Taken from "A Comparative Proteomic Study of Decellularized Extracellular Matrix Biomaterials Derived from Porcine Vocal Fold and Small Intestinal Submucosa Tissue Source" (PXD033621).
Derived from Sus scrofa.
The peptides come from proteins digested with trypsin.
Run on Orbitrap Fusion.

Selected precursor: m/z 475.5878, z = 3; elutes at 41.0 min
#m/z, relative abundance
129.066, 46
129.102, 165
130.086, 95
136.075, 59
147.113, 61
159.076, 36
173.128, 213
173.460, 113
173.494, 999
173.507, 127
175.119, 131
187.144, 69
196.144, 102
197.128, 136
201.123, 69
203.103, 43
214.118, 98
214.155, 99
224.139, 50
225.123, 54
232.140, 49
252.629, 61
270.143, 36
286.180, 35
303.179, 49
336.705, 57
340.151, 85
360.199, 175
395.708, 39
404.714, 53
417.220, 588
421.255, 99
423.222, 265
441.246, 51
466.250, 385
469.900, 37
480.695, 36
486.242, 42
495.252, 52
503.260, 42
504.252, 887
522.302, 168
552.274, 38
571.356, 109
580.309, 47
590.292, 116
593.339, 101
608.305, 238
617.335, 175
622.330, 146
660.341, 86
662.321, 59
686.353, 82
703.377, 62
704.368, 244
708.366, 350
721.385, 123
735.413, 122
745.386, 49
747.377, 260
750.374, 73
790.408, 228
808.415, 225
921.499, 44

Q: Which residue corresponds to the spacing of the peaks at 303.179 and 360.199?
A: Subtraction gives 57.020, which matches the residue mass of glycine (G) (57.021).

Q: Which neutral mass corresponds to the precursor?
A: The neutral mass is 1423.742 Da, from (m/z − 1.00728) × 3.

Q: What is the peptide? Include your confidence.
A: KSAFSSISLSGGAGR (0.99)

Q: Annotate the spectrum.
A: 129.066 is int. GA | 159.076 is int. SA | 173.128 is int. SI-CO | 175.119 is y1 | 201.123 is int. SI | 232.140 is y2 | 252.629 is y6²⁺ | 270.143 is b3-NH3 | 303.179 is y3 | 360.199 is y4 | 395.708 is b8-H2O²⁺ | 404.714 is b8²⁺ | 417.220 is y5 | 486.242 is y6-H2O | 503.260 is b5-H2O | 504.252 is y6 | 580.309 is a6 | 590.292 is b6-H2O | 608.305 is b6 | 617.335 is y7 | 686.353 is y8-H2O | 703.377 is b7-H2O | 704.368 is y8 | 721.385 is b7 | 790.408 is b8-H2O | 808.415 is b8 | 921.499 is b9